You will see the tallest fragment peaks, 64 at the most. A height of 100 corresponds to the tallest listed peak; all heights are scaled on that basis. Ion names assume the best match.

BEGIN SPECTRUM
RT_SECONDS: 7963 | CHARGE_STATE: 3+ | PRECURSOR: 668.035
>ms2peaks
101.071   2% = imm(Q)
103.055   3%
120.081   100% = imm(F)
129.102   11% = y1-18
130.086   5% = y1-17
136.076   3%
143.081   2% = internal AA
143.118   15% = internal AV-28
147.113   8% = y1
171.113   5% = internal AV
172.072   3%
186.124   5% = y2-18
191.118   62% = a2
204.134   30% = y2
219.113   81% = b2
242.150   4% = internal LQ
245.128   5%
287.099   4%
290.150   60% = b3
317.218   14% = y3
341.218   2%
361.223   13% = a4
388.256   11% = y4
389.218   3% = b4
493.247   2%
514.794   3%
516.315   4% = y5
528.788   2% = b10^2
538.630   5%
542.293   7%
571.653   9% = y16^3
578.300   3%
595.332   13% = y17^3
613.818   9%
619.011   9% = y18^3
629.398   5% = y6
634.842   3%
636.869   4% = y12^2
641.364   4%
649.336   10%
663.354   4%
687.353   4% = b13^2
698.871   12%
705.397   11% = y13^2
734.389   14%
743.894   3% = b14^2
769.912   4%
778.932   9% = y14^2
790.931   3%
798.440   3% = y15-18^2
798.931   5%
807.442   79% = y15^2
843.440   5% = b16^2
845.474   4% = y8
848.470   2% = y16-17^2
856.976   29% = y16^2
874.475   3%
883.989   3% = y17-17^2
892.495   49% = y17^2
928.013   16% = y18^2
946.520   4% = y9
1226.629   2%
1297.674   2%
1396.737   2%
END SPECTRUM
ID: FAAVGFHRGLTSELQALGK (prob. 0.99)
Modifications: none
Formula: C91H144N26O25
Share of listed intensity explained: 86%
Backbone bonds with an ion: 15 of 18
Taxon: Homo sapiens
Residues whose order the peaks leave open: R8-L10, S12-E13

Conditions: Sample origin: Homo sapiens. Digestion: trypsin. These are HCD spectra.